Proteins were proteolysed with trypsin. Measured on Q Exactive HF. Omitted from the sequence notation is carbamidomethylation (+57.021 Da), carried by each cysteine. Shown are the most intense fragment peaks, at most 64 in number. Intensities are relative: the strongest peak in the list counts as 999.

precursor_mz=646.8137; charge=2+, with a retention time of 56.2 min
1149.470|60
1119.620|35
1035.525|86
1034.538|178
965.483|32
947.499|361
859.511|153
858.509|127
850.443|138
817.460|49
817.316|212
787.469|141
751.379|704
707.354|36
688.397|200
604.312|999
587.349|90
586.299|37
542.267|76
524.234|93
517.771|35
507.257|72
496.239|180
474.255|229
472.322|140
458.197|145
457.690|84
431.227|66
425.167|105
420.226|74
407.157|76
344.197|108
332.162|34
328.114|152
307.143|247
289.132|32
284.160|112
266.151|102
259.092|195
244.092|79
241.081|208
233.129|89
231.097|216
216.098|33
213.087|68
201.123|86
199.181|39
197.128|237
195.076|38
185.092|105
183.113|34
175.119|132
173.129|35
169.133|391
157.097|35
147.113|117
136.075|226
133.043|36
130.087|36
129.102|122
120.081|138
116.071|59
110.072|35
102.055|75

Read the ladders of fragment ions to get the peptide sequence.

Neutral mass 1291.613 Da (precursor m/z 646.8137, 2+).

y series, read from the C-terminus, starting from water plus a proton (19.018):
y1 147.113: +128.095 = K
y2 307.143: +160.030 = C(+57.02)
y3 420.226: +113.083 = L/I
y4 507.257: +87.031 = S
y5 604.312: +97.055 = P
y6 751.379: +147.067 = F
y7 850.443: +99.064 = V
y8 947.499: +97.056 = P
y9 1034.538: +87.039 = S
Subtract the last y ion from the whole peptide (MH+): 258.08 = possibly E + E

From these steps alone: <gap 258.08>SPVFPSLCK. L = Leu or Ile.

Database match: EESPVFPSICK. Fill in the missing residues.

Gap 258.08 -> EE (258.085)
Whole peptide: calculated 1291.612 Da, measured 1291.613.

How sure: 99%
Fragment matches:
- a1, 102.055
- Imm-F, 120.081
- y1-H2O, 129.102
- y1-NH3, 130.087
- Imm-C(cam), 133.043
- y1, 147.113
- int. SP-CO, 157.097
- int. PV-CO, 169.133
- int. SI-CO, 173.129
- int. SI-H2O, 183.113
- int. SP, 185.092
- int. PV, 197.128
- int. SI, 201.123
- a2, 231.097
- b2-H2O, 241.081
- b2, 259.092
- int. SPV-H2O, 266.151
- int. SPV, 284.160
- y2-H2O, 289.132
- y2, 307.143
- b3-H2O, 328.114
- int. FPS, 332.162
- int. PVF, 344.197
- y3, 420.226
- b4-H2O, 425.167
- int. SPVF, 431.227
- y8 2+, 474.255
- y4, 507.257
- y9 2+, 517.771
- b5-H2O, 524.234
- y5-H2O, 586.299
- y5, 604.312
- y6, 751.379
- y7, 850.443
- y8, 947.499
- y9, 1034.538
Further peaks fit a co-eluting peptide: RPSSNCDPYAVTDALIR (3+), giving y1 175.119, y4 472.322, b5 542.267, y5 587.349, y6 688.397, y7 787.469